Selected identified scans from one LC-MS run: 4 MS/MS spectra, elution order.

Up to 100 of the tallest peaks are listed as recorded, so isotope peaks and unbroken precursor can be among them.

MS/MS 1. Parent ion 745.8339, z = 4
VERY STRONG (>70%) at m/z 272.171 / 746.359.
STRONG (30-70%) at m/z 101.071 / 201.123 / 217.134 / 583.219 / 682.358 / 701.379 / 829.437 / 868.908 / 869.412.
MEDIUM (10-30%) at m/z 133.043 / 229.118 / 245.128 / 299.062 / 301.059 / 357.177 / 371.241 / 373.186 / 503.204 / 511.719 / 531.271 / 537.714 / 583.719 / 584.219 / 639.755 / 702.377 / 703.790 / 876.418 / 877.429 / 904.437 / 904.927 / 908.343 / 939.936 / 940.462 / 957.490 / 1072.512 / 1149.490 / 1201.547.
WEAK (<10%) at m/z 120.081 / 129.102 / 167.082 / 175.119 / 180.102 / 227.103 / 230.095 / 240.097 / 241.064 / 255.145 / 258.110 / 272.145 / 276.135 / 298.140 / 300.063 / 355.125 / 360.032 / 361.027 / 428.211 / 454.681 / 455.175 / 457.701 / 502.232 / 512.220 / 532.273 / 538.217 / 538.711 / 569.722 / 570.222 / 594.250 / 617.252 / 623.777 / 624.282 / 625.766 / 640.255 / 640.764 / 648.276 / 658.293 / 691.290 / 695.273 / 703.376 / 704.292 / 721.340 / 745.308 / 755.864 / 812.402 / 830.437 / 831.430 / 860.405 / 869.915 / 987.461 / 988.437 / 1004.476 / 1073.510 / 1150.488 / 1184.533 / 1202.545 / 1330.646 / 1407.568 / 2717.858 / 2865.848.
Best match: C[Carbamidomethyl]PPGAHAC[Carbamidomethyl]GPC[Carbamidomethyl]LQPFQEDQQGLC[Carbamidomethyl]VPR at M+1 [high, 90%]
Chemical formula: C124H191N39O39S4
Protein: Neural proliferation differentiation and control protein 1 (NPDC1, Q9NQX5)
Location: 56-81
Observed mass: 2979.306 Da (M+1 peak)
Peak assignments:
175.119,y1
272.171,y2
371.241,y3
531.271,y4
701.379,y6
829.437,y7
957.490,y8
1072.512,y9
1201.547,y10
691.290,b7
908.343,b9
454.681,b9^2+
503.204,b10^2+
583.219,b11^2+
639.755,b12^2+
703.790,b13^2+
255.145,y2-NH3
812.402,y7-NH3
940.462,y8-NH3
1184.533,y10-NH3
695.273,b13-NH3^2+
133.043,a1
230.095,a2
373.186,int. QPF
502.232,int. PFQE
617.252,int. PFQED
745.308,int. PFQEDQ
101.071,imm(Q)
120.081,imm(F)
532.273,y4 isotope
583.719,b11^2+ isotope
584.219,b11^2+ 2nd isotope
640.255,b12^2+ isotope
702.377,y6 isotope
703.376,y6 2nd isotope
704.292,b13^2+ isotope
830.437,y7 isotope
1073.510,y9 isotope
1202.545,y10 isotope

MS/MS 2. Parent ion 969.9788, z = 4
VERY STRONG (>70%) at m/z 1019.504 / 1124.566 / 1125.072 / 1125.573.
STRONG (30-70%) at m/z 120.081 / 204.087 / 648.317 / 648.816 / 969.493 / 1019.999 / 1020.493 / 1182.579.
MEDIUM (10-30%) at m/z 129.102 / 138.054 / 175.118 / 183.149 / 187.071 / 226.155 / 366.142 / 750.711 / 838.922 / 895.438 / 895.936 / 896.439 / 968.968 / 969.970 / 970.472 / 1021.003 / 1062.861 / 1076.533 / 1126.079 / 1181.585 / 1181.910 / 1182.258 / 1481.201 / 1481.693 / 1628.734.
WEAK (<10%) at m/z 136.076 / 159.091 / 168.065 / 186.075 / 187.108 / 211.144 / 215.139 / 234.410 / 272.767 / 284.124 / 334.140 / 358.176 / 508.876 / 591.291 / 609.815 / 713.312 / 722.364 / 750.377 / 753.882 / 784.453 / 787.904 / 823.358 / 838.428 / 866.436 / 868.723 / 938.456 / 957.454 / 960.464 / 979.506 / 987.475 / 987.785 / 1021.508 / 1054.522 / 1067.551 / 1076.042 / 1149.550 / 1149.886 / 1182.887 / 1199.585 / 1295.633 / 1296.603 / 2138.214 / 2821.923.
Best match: GEFPPYPKPGEISNDPITFNTNLMGYPDRPGWLR at M+1 [high, 90%]
Chemical formula: C178H259N45O51S
Protein: Epsilon-sarcoglycan (SGCE, O43556)
Location: 69-102
Observed mass: 3875.886 Da (M+1 peak)
Peak assignments:
175.118,y1
784.453,y6
787.904,y13^2+
838.428,y14^2+
895.438,y15^2+
1019.504,y17^2+
1076.042,y18^2+
1124.566,y19^2+
987.475,y26^3+
1181.585,y31^3+
187.071,b2
334.140,b3
1199.585,b11
1628.734,b15
979.506,y8-NH3
722.364,y12-NH3^2+
960.464,y16-NH3^2+
1067.551,y18-NH3^2+
591.291,b11-H2O^2+
1295.633,b12-NH3
648.317,b12-NH3^2+
183.149,int. PI-CO
211.144,int. PI
215.139,int. IT
226.155,int. PK
284.124,int. PGE
358.176,int. PPY
120.081,imm(F)
136.076,imm(Y)
159.091,imm(W)
648.816,b12-NH3^2+ isotope
838.922,y14^2+ isotope
895.936,y15^2+ isotope
896.439,y15^2+ 2nd isotope
1019.999,y17^2+ isotope
1020.493,y17^2+ 2nd isotope
1125.072,y19^2+ isotope
1125.573,y19^2+ 2nd isotope
1126.079,y19^2+ 3rd isotope
1181.910,y31^3+ isotope

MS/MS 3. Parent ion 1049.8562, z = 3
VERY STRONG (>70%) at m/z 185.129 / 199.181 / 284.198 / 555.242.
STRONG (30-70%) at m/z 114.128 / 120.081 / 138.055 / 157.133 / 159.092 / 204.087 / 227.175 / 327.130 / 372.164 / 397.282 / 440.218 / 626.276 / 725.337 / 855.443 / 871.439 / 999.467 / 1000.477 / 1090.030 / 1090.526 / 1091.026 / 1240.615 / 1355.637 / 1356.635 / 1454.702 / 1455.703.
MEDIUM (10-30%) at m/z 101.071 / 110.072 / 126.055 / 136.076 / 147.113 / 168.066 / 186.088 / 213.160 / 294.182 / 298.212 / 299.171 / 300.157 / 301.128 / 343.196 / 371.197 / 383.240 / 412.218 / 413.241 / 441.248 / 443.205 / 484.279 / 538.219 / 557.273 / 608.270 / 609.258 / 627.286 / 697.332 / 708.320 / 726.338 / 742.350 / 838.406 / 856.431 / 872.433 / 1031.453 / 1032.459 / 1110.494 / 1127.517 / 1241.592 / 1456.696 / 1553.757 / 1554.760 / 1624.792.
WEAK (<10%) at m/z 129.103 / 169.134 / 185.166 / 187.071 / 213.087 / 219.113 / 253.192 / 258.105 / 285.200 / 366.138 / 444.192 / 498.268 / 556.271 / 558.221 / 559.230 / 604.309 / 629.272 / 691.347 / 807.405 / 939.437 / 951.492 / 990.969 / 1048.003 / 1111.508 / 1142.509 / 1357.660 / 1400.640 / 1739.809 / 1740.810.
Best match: LIADAWNAIPDNLDAVVDLQGGGHSYFFK at M+1 [high, 90%]
Chemical formula: C145H212N36O43
Protein: 72 kDa type IV collagenase (MMP2, P08253)
Location: 605-633
Observed mass: 3146.547 Da (M+1 peak)
Peak assignments:
147.113,y1
294.182,y2
441.248,y3
604.309,y4
691.347,y5
999.467,y9
1127.517,y10
1240.615,y11
1355.637,y12
1454.702,y13
1553.757,y14
1624.792,y15
1739.809,y16
1090.030,y20^2+
227.175,b2
298.212,b3
413.241,b4
484.279,b5
855.443,b8
129.103,y1-H2O
1110.494,y10-NH3
838.406,b8-NH3
951.492,b9-NH3
199.181,a2
299.171,int. NAI
300.157,int. IAD
327.130,int. PDN
372.164,int. AWN
443.205,int. AWNA
555.242,int. PDNLD
626.276,int. PDNLDA
101.071,imm(Q)
110.072,imm(H)
120.081,imm(F)
136.076,imm(Y)
159.092,imm(W)
1000.477,y9 isotope
1090.526,y20^2+ isotope
1091.026,y20^2+ 2nd isotope
1356.635,y12 isotope
1455.703,y13 isotope
1456.696,y13 2nd isotope
1554.760,y14 isotope
1740.810,y16 isotope

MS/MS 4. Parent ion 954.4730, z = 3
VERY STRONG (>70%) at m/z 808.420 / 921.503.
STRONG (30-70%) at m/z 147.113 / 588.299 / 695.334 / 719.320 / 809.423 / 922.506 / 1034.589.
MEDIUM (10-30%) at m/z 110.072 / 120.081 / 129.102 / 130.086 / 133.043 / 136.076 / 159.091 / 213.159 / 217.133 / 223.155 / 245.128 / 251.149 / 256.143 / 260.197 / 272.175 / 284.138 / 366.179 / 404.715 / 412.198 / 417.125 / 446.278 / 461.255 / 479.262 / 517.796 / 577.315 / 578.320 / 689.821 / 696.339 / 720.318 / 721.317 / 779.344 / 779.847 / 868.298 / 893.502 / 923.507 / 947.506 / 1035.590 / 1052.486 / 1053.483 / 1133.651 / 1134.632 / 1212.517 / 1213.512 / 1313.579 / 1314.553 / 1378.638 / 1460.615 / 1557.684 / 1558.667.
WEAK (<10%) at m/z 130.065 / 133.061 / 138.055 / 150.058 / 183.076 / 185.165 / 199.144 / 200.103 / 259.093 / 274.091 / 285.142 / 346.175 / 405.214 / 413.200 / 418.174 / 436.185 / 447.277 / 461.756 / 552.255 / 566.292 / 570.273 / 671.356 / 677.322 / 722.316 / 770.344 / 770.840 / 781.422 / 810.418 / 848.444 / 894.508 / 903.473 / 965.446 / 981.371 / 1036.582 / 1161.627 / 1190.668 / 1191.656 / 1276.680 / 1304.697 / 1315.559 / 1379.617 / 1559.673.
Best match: HLDLSELILVGNPFTC[Carbamidomethyl]SC[Carbamidomethyl]DIMWIK [very high, 99%]
Chemical formula: C128H201N31O37S3
Error: +0.3 ppm
Protein: BDNF/NT-3 growth factors receptor (NTRK2, Q16620)
Location: 137-160
Observed mass: 2860.397 Da
Peak assignments:
147.113,y1
260.197,y2
446.278,y3
577.315,y4
965.446,y7
1052.486,y8
1212.517,y9
1313.579,y10
1460.615,y11
1557.684,y12
779.344,y12^2+
251.149,b2
366.179,b3
479.262,b4
566.292,b5
695.334,b6
808.420,b7
404.715,b7^2+
921.503,b8
461.255,b8^2+
1034.589,b9
517.796,b9^2+
1133.651,b10
1190.668,b11
1304.697,b12
129.102,y1-H2O
130.086,y1-NH3
770.344,y12-H2O^2+
770.840,y12-NH3^2+
677.322,b6-H2O
223.155,a2
893.502,a8
185.165,int. LV-CO
213.159,int. LV
217.133,int. PF-CO
245.128,int. PF
346.175,int. PFT
110.072,imm(H)
120.081,imm(F)
133.043,imm(C(cam))
159.091,imm(W)
405.214,b7^2+ isotope
461.756,b8^2+ isotope
578.320,y4 isotope
696.339,b6 isotope
779.847,y12^2+ isotope
809.423,b7 isotope
894.508,a8 isotope
922.506,b8 isotope
923.507,b8 2nd isotope
1035.590,b9 isotope
1053.483,y8 isotope
1213.512,y9 isotope

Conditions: Derived from Homo sapiens. Label-free quantitative proteomics of cerebrospinal fluid from patients with neuronopathic (type 3) Gaucher disease compared with age-matched controls, to find markers of brain pathology. Each subject's CSF was injected in technical triplicate. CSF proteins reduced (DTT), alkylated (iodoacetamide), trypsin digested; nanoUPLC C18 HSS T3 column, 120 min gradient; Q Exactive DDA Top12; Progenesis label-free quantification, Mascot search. Recorded for this sample: material: cerebrospinal fluid; method: label-free nanoLC-MS/MS, Q Exactive DDA Top12. Fragmentation was done with HCD.